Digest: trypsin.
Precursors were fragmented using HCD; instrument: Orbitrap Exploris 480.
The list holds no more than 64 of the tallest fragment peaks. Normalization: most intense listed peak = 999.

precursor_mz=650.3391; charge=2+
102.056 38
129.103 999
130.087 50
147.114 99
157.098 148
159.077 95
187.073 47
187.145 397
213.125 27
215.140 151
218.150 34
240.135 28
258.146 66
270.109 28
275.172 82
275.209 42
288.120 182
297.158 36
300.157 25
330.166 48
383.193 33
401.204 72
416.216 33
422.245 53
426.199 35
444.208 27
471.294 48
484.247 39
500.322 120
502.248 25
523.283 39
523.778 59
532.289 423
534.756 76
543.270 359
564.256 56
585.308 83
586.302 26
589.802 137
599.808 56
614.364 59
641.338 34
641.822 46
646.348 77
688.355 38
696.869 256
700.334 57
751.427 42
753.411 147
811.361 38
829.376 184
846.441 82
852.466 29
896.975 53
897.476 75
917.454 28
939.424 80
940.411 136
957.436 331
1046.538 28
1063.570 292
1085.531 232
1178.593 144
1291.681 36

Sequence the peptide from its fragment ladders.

Precursor record: m/z 650.3391 | charge 2+ | neutral mass 1298.664 Da.

y series, C-terminal residue first, counted from water plus a proton (19.018):
y1 147.114: +128.096 = K
y2 218.150: +71.036 = A
y3 275.172: +57.022 = G
y4 422.245: +147.073 = F
y5 585.308: +163.063 = Y
y6 700.334: +115.026 = D
y7 829.376: +129.042 = E
y8 957.436: +128.060 = Q
y9 1085.531: +128.095 = K
Subtracting the last y ion from MH+: 214.14 = a gap that could be L/I + T

Beginning at a proton (1.007), read the b ions from the N-terminus:
b2 215.140: +214.133 = a gap that could be L/I + T
b4 471.294: +256.154 = a gap that could be K + Q

Partial sequence: [214.133 Da]KQEDYFGAK.

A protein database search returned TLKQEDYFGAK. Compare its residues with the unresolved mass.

- TL: calculated 214.132, observed 214.133
Its calculated mass is 1298.651 Da, and the precursor gives 1298.664.

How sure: confident
Assignments: y1-H2O 129.103 | a2 187.145 | y9++ 543.270 | y8 957.436 | y9 1085.531 | y7 829.376 | b2 215.140 | y8-NH3 940.411 | y1 147.114 | y5 585.308 | y3 275.172 | y8-H2O 939.424 | y9-NH3++ 534.756 | y3-NH3 258.146 | y6 700.334 | y10++ 599.808 | y4 422.245 | y1-NH3 130.087 | b4 471.294 | parent-NH3++ 641.822 | y7-H2O 811.361 | imm E 102.056 | y2 218.150
Looks chimeric with: GVTGEITIDPNTHNPQKK, charge 3, m/z 650.34; its peaks: b2 157.098 | y2 275.209 | b5 444.208 | y4 500.322 | y5 614.364 | y6 751.427 | y9 1063.570 | y10 1178.593 | y11 1291.681